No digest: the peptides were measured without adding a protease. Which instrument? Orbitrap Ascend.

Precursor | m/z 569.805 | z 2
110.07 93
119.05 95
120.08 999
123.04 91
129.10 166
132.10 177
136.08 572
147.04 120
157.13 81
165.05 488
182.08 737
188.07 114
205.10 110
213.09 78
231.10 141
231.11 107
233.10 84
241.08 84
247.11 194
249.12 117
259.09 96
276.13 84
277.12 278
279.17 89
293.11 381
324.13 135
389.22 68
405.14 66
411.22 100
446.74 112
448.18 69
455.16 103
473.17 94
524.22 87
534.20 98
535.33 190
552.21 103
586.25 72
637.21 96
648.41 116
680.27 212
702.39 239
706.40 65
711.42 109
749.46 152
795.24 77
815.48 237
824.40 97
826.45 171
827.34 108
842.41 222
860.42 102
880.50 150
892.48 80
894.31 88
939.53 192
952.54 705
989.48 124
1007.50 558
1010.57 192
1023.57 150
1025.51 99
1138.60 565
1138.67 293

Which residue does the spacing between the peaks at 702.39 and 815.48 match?
Measured gap 113.09 versus residue mass 113.08: a match to leucine or isoleucine (L/I).

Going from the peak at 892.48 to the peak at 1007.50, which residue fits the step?
Spacing 115.02 -> aspartate (D), residue mass 115.03.

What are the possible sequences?
DAHIRLWDL, very high, 99%

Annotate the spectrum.
y1+	132.10
y5+	702.39
y6+	815.48
y7+	952.54
y8+	1023.57
b3+	324.13
b6+	706.40
b7+	892.48
b7++	446.74
b8+	1007.50
p+	1138.60
imm. H	110.07
Likely also present: MTDGFQFEY/2 at m/z 569.23, with y1+ 182.08, b2+ 233.10, b4+ 405.14, b5+ 552.21, y4+ 586.25, b6+ 680.27, b7+ 827.34